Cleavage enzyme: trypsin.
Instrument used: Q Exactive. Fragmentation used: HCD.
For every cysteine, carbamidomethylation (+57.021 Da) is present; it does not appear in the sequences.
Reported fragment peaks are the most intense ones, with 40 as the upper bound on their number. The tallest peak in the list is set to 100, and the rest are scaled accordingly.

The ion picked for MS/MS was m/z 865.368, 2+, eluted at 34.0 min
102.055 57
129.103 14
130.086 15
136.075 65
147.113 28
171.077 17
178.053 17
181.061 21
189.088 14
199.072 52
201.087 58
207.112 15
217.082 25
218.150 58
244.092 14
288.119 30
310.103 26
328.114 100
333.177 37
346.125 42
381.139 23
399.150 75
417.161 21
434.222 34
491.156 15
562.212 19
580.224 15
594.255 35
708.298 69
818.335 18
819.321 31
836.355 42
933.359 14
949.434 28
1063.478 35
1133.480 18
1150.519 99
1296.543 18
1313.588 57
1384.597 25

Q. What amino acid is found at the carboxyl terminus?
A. Lysine (K)

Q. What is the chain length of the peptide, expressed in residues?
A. Its length is 15 residues.

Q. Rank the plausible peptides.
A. ESEAYSNLQNCTN[Deamidated]AK
Reliability: secure, 99%

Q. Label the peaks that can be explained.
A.
102.06 → a1
129.10 → y1-H2O
130.09 → y1-NH3
136.08 → imm Y
147.11 → y1
189.09 → a2
199.07 → b2-H2O
201.09 → internal EA
217.08 → b2
218.15 → y2
288.12 → internal SEA
328.11 → b3-H2O
333.18 → y3
346.13 → b3
399.15 → b4-H2O
417.16 → b4
434.22 → y4
491.16 → internal NCTN[Deamidated]
562.21 → b5-H2O
580.22 → b5
594.26 → y5
708.30 → y6
818.34 → y7-H2O
819.32 → y7-NH3
836.36 → y7
949.43 → y8
1063.48 → y9
1133.48 → y10-NH3
1150.52 → y10
1296.54 → y11-NH3
1313.59 → y11
1384.60 → y12

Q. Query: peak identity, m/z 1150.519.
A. The ion y10 gives the peak at m/z 1150.519; it corresponds to the last 10 residues (SNLQNCTNAK), charge 1+.

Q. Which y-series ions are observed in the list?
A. y1, y2, y3, y4, y5, y6, y7, y8, y9, y10, y11 and y12.

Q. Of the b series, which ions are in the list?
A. b2, b3, b4 and b5.

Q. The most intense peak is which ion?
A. The peak at m/z 328.114 belongs to b3-H2O, i.e. the first 3 residues (ESE), charge 1+ after loss of water.